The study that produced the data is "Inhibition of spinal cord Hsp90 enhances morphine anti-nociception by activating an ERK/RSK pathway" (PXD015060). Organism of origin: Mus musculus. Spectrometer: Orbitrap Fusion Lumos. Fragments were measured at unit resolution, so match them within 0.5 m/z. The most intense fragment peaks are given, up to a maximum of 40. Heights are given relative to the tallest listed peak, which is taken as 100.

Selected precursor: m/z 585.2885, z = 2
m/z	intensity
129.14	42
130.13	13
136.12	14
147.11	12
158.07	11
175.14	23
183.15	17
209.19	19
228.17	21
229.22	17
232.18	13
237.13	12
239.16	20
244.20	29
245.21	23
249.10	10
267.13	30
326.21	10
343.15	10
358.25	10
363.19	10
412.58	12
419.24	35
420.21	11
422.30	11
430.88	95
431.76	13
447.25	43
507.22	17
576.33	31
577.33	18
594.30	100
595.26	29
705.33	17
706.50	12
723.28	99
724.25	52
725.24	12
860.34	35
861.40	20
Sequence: [Gln->pyro-Glu]-QVVHESFQGR
Certainty: almost certain, 99%
Chemical formula: C51H76N16O16
Error: -0.1 ppm
Cleavages seen: 6 of 9
Source protein: Myelin-associated glycoprotein (Mag, P20917)
Location: 79-88
Neutral mass: 1168.562 Da
Residues the ladder does not order: Q1-V3, F7-Q8
Annotation:
mz,ion
158.07,y1-NH3
175.14,y1
183.15,a2
232.18,y2
343.15,y3-NH3
419.24,a4
430.88,y7 2+
447.25,b4
507.22,y4
594.30,y5
595.26,y5 M+1
705.33,y6-H2O
723.28,y6
724.25,y6 M+1
860.34,y7
861.40,y7 M+1